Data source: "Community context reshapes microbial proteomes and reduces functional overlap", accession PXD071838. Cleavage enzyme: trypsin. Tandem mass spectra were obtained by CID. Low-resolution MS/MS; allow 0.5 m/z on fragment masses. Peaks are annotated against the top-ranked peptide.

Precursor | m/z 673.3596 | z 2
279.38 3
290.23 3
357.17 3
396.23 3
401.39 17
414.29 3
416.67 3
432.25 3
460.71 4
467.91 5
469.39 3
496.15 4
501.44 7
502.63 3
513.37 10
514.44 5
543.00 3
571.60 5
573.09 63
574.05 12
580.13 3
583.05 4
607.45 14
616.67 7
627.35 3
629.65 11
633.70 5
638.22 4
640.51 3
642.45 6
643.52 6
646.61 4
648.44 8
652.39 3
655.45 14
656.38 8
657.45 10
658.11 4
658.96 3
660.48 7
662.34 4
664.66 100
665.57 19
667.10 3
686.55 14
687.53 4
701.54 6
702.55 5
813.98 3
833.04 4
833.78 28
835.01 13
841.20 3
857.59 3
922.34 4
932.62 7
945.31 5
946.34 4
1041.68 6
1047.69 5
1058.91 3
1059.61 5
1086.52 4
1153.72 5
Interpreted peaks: 396.23 -> b5-H2O, 401.39 -> y3, 414.29 -> b5, 513.37 -> b6, 514.44 -> y4, 571.60 -> y5, 573.09 -> y10++, 607.45 -> y11-H2O++, 642.45 -> b7-H2O, 660.48 -> b7, 664.66 -> parent-H2O++, 686.55 -> y6, 687.53 -> y6 isotope, 833.78 -> y7, 932.62 -> y8, 1047.69 -> y9, 1153.72 -> b12-H2O
Best hit: GGSPDVFDGLIIR
Confidence: 0.99
Calculated mass: 1344.7038 Da
Precursor mass error: +0.7 ppm
Share of listed intensity explained: 54%
Backbone bonds with an ion: 8 of 12
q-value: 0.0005
Source protein: RNA polymerase sigma factor, sigma-70 family (SAMN02745229_00928, A0A1M5W6S6)
Residues: 713-725
Organism: Butyrivibrio fibrisolvens
Order not fixed by the main ion series: G1-S3, I11-R13